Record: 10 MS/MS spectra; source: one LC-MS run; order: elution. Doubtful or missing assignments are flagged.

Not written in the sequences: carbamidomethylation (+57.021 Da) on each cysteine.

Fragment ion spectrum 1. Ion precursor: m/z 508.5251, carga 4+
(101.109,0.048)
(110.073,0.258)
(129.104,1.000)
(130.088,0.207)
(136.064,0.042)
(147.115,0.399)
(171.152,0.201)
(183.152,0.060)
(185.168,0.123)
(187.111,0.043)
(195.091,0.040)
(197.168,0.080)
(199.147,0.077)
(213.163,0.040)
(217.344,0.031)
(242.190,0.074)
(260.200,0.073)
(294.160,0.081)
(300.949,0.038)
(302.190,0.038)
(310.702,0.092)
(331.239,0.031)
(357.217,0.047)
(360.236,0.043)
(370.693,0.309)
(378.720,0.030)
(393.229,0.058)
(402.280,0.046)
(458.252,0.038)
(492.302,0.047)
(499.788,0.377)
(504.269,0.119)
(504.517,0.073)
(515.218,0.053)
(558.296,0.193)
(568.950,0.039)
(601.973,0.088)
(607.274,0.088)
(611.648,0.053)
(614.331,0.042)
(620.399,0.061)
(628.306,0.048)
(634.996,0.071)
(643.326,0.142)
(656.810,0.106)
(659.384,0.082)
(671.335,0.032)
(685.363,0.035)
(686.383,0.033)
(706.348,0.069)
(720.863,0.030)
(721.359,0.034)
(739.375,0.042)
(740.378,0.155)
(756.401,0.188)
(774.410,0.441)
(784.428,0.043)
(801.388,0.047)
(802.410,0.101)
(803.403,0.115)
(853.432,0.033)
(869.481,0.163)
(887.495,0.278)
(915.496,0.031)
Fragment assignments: y1-H2O = 129.104, y1 = 147.115, imm. H = 110.073, y1-NH3 = 130.088, y5 = 558.296, precursor-NH3(4+) = 504.269, y11(2+) = 656.810, b6(2+) = 310.702, y16(3+) = 601.973, y10(2+) = 607.274, internal VGH = 294.160, precursor-NH3(4+) isotope = 504.517, y17(3+) = 634.996, y12(2+) = 706.348, b6 = 620.399, internal VVGH = 393.229, a1 = 101.109, b7(2+) = 360.236, y15(3+) = 568.950, b6-NH3(2+) = 302.190
Suggested sequence: KVVVGHVVTCEQHPNAEK (prob. 0.90)
Molecular formula: C87H143N27O27S
Another precursor seems to contribute: KIDQEAAIK, 2+, precursor 508.30. Ions: b2 = 242.190, y2 = 260.200, y3 = 331.239, b3 = 357.217, y6 = 659.384, b6 = 685.363, b7 = 756.401, y7 = 774.410, b8 = 869.481, y8 = 887.495

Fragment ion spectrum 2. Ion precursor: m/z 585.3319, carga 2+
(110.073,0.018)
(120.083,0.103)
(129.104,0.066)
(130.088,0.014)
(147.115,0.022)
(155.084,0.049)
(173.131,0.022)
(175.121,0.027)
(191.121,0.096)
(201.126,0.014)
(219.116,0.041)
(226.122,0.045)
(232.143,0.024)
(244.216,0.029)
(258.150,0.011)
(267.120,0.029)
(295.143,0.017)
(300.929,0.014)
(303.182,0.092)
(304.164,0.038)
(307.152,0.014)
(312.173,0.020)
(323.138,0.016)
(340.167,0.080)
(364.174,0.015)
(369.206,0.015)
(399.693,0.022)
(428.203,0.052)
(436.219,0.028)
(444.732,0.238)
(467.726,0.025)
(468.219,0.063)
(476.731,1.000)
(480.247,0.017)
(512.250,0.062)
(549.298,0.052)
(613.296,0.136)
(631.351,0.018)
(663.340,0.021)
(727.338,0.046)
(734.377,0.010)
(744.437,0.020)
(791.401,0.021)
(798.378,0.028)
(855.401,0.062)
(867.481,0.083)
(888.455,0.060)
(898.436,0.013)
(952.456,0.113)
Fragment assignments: y2 = 303.182, b8 = 867.481, y1 = 175.121, a2 = 173.131, b2 = 201.126
Suggested sequence: SLIGRPQDQR (prob. 0.90)
Molecular formula: C48H84N18O16

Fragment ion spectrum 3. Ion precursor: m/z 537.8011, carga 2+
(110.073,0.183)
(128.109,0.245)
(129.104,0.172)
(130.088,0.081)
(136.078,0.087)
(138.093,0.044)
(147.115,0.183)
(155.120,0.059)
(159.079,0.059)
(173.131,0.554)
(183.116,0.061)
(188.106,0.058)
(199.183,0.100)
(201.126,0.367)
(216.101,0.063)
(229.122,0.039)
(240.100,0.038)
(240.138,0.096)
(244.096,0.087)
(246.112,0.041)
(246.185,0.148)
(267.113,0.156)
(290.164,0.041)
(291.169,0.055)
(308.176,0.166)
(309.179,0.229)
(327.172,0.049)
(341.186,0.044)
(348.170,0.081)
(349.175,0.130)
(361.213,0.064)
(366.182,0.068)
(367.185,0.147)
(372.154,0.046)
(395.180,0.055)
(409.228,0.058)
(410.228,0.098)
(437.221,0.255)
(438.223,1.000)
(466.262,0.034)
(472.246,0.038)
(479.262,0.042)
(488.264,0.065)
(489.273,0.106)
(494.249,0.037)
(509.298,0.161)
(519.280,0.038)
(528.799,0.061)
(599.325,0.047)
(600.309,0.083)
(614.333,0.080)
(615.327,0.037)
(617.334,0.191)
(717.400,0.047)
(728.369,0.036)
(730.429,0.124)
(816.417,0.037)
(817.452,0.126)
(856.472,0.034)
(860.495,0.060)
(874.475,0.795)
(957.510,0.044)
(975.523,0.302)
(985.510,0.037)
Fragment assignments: y8 = 874.475, a2 = 173.131, b2 = 201.126, y9 = 975.523, y5 = 617.334, y1 = 147.115, y1-H2O = 129.104, y2 = 246.185, y7 = 817.452, y4 = 489.273, b3-H2O = 240.138, internal QD = 244.096, y5-NH3 = 600.309, y1-NH3 = 130.088, y9(2+) = 488.264, y3 = 361.213, internal QD-CO = 216.101, precursor-H2O(2+) = 528.799, b2-H2O = 183.116, internal TG = 159.079, y7(2+) = 409.228, b4-H2O = 327.172, y5-H2O = 599.325, internal QQD = 372.154, y9-H2O = 957.510, y9-H2O(2+) = 479.262, internal TGS = 246.112, y4-NH3 = 472.246, y8-H2O = 856.472
Suggested sequence: VTGSIQQDVK (prob. 0.99)
Molecular formula: C45H79N13O17

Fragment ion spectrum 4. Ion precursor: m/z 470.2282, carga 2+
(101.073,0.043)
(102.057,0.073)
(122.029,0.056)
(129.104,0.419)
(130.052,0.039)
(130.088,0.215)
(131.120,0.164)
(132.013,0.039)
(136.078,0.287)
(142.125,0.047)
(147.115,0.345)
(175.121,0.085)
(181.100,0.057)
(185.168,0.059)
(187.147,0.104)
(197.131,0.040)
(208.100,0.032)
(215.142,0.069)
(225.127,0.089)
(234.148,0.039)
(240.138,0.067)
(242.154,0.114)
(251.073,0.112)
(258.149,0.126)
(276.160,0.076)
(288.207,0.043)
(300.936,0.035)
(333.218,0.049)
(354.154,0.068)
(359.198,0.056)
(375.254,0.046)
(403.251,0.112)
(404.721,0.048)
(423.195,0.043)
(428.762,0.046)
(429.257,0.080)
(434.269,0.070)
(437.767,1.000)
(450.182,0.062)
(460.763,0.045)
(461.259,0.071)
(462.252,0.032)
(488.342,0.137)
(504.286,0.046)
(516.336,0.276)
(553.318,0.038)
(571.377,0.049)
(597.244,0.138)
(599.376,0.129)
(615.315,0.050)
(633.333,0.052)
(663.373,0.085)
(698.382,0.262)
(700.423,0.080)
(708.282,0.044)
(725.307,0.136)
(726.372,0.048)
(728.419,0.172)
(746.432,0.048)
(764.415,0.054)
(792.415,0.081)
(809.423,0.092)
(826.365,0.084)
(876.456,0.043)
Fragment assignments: y4 = 597.244, y5 = 725.307, a2 = 187.147, y1 = 175.121, y6 = 826.365, b2 = 215.142, y5-H2O(2+) = 354.154, y3 = 450.182, y5-NH3 = 708.282, imm. Q = 101.073, b2-H2O = 197.131
Suggested sequence: LTQFCDR (prob. 0.90)
Molecular formula: C39H62N12O13S
Another precursor seems to contribute: RFVIM(ox)EK, 2+, precursor 469.77. Ions: y1 = 147.115, y2 = 276.160, b3 = 403.251, y3 = 423.195, b4 = 516.336, b5 = 663.373, b6 = 792.415

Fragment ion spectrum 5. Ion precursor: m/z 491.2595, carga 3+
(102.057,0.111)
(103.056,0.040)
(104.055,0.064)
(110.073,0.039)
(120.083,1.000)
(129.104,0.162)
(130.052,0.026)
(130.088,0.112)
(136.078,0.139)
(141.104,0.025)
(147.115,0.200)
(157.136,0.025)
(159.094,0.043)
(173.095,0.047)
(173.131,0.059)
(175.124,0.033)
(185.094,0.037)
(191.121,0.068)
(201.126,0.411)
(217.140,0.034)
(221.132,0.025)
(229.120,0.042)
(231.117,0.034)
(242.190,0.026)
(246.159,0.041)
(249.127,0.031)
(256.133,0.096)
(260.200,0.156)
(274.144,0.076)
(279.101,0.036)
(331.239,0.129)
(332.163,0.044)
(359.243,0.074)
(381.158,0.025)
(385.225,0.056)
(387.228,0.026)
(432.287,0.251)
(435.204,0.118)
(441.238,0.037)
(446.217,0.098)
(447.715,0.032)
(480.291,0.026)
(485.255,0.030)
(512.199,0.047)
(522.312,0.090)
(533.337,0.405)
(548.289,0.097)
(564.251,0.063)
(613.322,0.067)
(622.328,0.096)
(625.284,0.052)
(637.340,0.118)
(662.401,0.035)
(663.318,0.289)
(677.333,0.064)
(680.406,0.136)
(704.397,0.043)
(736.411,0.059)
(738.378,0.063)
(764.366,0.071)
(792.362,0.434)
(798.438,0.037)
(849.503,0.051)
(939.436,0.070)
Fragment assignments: imm. F = 120.083, b6 = 792.362, a2 = 201.126, y5 = 533.337, b5 = 663.318, y4 = 432.287, y1 = 147.115, y1-H2O = 129.104, y2 = 260.200, imm. Y = 136.078, y6 = 680.406, y3 = 331.239, internal RYD = 435.204, y1-NH3 = 130.088, imm. E = 102.057, b4 = 548.289, y10(2+) = 622.328, internal TTA-H2O = 256.133, internal TTA = 274.144, a6 = 764.366, b7 = 939.436, y10-H2O(2+) = 613.322, internal RYDE = 564.251, b3 = 385.225, internal TA = 173.095, b5(2+) = 332.163, b2 = 229.120, internal YD = 279.101, y6-H2O = 662.401, internal FT-H2O = 231.117, internal FT = 249.127, precursor-H2O(3+) = 485.255, internal TTAL = 387.228, y2-H2O = 242.190, internal FT-CO = 221.132
Suggested sequence: DIRYDEFTTALK (prob. 0.99)
Molecular formula: C66H102N16O22
Another precursor seems to contribute: MNEHILVDYIAR, 3+, precursor 491.93. Ions: y2 = 246.159, y3 = 359.243, b4 = 512.199, y4 = 522.312, b5 = 625.284, y5 = 637.340, y6 = 736.411

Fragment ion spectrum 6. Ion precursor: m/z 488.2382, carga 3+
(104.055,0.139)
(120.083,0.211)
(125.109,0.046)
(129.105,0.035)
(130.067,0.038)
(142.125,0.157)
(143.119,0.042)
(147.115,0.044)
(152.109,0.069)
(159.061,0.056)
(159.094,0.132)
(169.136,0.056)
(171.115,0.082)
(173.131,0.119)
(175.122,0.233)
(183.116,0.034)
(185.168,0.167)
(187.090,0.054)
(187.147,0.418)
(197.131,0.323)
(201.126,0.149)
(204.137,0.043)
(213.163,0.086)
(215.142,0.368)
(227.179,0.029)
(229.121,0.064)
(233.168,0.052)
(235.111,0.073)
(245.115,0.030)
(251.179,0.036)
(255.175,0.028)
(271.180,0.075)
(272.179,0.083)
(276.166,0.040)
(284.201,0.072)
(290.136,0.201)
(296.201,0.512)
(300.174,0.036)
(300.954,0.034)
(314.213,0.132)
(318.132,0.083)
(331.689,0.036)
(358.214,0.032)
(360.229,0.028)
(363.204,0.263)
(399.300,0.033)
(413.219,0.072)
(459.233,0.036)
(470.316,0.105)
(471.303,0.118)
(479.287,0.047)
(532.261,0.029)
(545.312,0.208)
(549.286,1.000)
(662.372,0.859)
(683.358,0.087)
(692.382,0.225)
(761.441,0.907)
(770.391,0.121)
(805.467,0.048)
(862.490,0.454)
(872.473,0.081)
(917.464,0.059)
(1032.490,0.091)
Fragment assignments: imm. F = 120.083, a2 = 290.136, imm. M = 104.055, imm. W = 159.094, y7 = 770.391, y9 = 1032.490, y6 = 683.358, b2 = 318.132, y3 = 413.219, y8 = 917.464, y1 = 147.115, y8(2+) = 459.233, y1-H2O = 129.105
Suggested sequence: MWLDFSGNVHEK (prob. 0.90)
Molecular formula: C66H95N17O19S

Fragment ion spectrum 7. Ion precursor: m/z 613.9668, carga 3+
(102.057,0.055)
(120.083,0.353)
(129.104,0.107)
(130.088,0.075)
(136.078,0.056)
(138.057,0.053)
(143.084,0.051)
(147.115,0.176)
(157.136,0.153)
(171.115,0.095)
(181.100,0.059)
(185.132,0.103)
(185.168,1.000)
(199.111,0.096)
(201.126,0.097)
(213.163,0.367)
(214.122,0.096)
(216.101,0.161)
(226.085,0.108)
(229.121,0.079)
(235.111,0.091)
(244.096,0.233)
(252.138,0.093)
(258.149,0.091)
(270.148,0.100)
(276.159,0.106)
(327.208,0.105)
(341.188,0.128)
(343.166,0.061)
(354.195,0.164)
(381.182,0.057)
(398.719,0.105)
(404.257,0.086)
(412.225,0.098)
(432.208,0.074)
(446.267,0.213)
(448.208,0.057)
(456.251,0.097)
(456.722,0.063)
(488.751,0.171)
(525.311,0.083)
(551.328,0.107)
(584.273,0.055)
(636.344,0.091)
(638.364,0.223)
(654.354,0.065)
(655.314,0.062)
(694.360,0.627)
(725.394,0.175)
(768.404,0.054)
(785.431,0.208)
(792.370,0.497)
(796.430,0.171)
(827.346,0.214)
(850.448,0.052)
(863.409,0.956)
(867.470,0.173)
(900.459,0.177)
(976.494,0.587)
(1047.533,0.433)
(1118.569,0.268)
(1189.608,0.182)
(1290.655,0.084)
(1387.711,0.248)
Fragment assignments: imm. F = 120.083, y6 = 638.364, b7 = 827.346, y7 = 785.431, y8 = 900.459, y1 = 147.115, y1-H2O = 129.104, y5 = 551.328, y4 = 404.257, y1-NH3 = 130.088, imm. E = 102.057, y7-NH3 = 768.404
Suggested sequence: AM(ox)LHEDNLDFSFSGLK (prob. 0.90)
Molecular formula: C81H122N20O27S

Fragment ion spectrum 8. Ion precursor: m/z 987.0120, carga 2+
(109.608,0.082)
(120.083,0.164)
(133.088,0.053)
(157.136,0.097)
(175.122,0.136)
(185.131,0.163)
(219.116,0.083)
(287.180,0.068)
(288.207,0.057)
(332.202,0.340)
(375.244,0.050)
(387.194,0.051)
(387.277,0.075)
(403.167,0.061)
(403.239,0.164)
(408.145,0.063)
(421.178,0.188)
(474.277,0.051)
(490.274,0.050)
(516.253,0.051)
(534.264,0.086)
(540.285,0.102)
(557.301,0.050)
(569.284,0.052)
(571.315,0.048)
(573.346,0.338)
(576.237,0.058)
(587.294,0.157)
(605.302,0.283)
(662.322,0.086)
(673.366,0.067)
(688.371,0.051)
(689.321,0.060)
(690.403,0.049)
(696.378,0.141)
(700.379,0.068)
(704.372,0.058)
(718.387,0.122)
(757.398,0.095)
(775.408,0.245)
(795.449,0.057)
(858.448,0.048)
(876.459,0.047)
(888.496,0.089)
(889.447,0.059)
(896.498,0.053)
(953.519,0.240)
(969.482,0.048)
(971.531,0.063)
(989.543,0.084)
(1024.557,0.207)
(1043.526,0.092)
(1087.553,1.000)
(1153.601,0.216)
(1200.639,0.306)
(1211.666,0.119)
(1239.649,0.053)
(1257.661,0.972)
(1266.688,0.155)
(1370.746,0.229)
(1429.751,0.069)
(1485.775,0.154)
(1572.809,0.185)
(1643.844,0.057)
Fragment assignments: y9 = 953.519, y11 = 1153.601, y10 = 1024.557, y12 = 1266.688, y6 = 696.378, y1 = 175.122, y4 = 540.285, y13 = 1429.751, b6-H2O = 689.321, y7 = 795.449, y8 = 896.498
Suggested sequence: LSVDEYLEAGTVGVTYTR (prob. 0.99)
Molecular formula: C87H137N21O31

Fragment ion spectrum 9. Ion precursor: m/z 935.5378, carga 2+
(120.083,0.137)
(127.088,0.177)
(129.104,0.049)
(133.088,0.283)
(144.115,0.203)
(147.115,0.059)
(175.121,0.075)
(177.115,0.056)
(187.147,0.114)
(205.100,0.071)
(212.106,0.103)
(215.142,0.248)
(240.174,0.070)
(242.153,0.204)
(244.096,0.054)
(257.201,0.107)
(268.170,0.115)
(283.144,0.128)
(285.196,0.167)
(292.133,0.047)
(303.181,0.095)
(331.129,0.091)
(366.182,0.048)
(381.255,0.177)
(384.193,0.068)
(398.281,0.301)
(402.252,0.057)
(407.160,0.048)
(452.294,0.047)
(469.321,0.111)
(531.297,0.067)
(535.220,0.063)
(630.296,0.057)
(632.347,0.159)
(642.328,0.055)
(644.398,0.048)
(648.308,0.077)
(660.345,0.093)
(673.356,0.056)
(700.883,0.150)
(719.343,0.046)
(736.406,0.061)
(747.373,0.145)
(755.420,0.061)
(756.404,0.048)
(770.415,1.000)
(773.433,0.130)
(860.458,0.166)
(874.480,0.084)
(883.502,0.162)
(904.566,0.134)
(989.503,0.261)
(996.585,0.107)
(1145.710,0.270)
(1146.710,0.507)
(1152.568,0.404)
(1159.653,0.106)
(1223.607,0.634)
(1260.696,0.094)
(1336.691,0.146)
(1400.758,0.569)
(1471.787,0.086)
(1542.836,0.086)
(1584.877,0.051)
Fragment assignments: y7 = 770.415, b2 = 215.142, y8 = 883.502, internal PNA = 283.144, a2 = 187.147, y9 = 996.585, y10 = 1159.653, y11 = 1260.696, internal PNATYL = 660.345, y14 = 1542.836, b8 = 874.480, internal PNAT = 384.193, y1 = 147.115, y6 = 673.356, y1-H2O = 129.104
Suggested sequence: TLLPNATYLLPPAQTEK (prob. 0.99)
Molecular formula: C86H140N20O26
Another precursor seems to contribute: GFSDQIAYEIDTEVQR, 2+, precursor 935.96. Ions: y1 = 175.121, b2 = 205.100, b3 = 292.133, y2 = 303.181, y3 = 402.252, b4 = 407.160, y4 = 531.297, b5 = 535.220, y5 = 632.347, b6 = 648.308, b7 = 719.343, y6 = 747.373, y7 = 860.458, y8 = 989.503, y9 = 1152.568, y10 = 1223.607, y11 = 1336.691

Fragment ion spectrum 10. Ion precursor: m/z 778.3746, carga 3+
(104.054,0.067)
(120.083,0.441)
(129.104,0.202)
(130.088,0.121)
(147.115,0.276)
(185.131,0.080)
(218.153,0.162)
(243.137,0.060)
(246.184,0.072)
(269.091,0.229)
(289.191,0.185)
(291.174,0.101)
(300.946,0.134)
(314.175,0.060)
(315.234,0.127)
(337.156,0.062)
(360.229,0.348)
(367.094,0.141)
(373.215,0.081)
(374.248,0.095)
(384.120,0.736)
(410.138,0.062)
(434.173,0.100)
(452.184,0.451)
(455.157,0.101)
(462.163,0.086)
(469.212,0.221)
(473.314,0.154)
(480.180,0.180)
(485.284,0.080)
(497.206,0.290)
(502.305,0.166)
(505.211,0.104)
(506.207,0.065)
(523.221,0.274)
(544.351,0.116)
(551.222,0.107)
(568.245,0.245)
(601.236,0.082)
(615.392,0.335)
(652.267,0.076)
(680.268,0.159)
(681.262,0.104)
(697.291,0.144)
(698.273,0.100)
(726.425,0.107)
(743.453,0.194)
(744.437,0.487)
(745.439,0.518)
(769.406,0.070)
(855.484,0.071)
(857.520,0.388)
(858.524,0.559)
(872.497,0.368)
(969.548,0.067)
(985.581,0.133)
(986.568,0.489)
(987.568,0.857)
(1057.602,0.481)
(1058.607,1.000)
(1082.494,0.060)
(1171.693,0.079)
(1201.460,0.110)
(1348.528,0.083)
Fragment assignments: imm. F = 120.083, y7 = 872.497, y5 = 615.392, y1 = 147.115, y1-H2O = 129.104, y6 = 743.453, y4 = 502.305, y8 = 985.581, y1-NH3 = 130.088, b10 = 1201.460, y6-NH3 = 726.425, b4 = 505.211, y3 = 374.248, b11 = 1348.528, b10(2+) = 601.236, y4-NH3 = 485.284, y2 = 246.184, imm. M = 104.054
Suggested sequence: M(ox)KDNSMTFDDFLEQLQQVK (prob. 0.55); alternatively MKDNSM(ox)TFDDFLEQLQQVK (prob. 0.45)
The peaks do not settle the modification site.

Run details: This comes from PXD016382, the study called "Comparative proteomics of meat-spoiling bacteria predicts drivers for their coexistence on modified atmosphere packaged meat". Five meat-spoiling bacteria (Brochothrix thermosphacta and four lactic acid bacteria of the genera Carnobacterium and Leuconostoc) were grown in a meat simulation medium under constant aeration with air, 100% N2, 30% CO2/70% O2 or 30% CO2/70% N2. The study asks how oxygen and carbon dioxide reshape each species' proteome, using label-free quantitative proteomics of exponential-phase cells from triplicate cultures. The sample: material: bacterial cells; medium: meat simulation medium; time: exponential growth phase. Cleaved with trypsin. The spectra come from Q Exactive HF-X, and fragmentation was by HCD.